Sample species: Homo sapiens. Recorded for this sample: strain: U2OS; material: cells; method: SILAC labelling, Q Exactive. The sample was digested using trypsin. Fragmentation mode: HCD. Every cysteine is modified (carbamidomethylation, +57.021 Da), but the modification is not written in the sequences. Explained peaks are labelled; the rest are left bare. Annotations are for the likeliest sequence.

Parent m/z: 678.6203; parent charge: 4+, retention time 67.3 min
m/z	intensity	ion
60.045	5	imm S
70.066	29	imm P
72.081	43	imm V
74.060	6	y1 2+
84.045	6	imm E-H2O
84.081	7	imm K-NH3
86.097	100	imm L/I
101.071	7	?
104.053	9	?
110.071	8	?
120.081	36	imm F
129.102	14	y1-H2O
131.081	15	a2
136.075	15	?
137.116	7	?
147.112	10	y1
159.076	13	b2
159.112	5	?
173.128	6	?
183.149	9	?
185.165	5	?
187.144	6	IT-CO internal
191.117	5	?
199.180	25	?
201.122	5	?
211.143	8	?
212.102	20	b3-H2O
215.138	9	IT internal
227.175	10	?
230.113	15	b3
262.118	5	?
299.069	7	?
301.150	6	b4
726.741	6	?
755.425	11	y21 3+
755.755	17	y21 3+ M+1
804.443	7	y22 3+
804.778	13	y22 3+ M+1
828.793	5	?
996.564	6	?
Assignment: ASAAFSSVGSVITKKLEDVKNSPTFK
Probability correct: 0.60
Observed mass: 2710.452 Da